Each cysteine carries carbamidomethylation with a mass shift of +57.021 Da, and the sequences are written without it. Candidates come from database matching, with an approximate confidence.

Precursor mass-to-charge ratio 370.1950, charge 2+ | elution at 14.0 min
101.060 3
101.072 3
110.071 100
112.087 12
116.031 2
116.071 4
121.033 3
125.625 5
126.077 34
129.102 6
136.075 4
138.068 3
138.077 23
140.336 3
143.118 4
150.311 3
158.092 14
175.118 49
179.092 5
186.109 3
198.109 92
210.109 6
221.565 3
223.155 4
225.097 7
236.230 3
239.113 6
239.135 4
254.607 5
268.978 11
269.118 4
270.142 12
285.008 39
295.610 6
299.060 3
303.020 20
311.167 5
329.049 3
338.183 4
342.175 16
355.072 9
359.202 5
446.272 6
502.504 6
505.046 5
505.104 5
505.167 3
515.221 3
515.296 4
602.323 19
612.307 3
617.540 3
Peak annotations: 110.071 -> Imm-H; 112.087 -> Imm-R-NH3; 158.092 -> y1-NH3+; 175.118 -> y1+; 225.097 -> b2+; 342.175 -> y3-NH3+; 359.202 -> y3+; 515.296 -> y5+; 602.323 -> y6+
Assignment: HSGVPSR
ID confidence: probable
Precursor mass error: -2.5 ppm
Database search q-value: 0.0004
Neutral mass: 738.375 Da
Termini: one end was not made by the enzyme
Residues the ladder does not order: G3-V4, P5-S6

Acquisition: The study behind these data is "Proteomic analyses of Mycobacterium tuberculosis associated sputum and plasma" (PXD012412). Species listed for the study: Mycobacterium tuberculosis and Homo sapiens. Sample details: extract: FASP tryptic digest. The peptides result from digestion with trypsin. MS/MS on Q Exactive, fragmentation by HCD.